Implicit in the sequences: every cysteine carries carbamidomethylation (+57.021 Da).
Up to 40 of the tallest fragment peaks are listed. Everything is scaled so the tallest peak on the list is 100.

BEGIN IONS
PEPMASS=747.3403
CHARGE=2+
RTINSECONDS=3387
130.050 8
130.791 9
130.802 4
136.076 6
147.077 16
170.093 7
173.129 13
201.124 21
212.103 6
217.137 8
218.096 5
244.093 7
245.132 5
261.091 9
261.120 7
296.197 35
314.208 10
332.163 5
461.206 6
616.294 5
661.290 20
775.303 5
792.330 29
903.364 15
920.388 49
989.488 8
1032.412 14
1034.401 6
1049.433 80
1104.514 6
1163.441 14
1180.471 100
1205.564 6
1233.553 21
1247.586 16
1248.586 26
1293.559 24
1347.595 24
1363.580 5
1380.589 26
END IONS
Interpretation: ISIMEQMRDENQ
Probability correct: 99%
Theoretical neutral mass: 1492.6650 Da
Error: +0.7 ppm
Intensity explained: 86%
Bonds covered: 11 of 11
Species: Homo sapiens
Residues the ladder does not order: none
Matched peaks: y1 = 147.077; y2 = 261.120; y5 = 661.290; y6 = 792.330; y7 = 920.388; y8 = 1049.433; y9 = 1180.471; y10 = 1293.559; y11 = 1380.589; b2 = 201.124; b3 = 314.208; b8 = 989.488; b9 = 1104.514; b10 = 1233.553; b11 = 1347.595; y1-NH3 = 130.050; y2-NH3 = 244.093; y6-NH3 = 775.303; y7-NH3 = 903.364; y8-NH3 = 1032.412; y9-NH3 = 1163.441; b3-H2O = 296.197; a2 = 173.129; a10 = 1205.564; int. IM-CO = 217.137; int. IM = 245.132; int. ME = 261.091; int. SIM = 332.163; int. SIME = 461.206

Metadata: Sample: Homo sapiens. Note that the peptides were measured with no protease digestion. Instrument of acquisition: Q Exactive HF.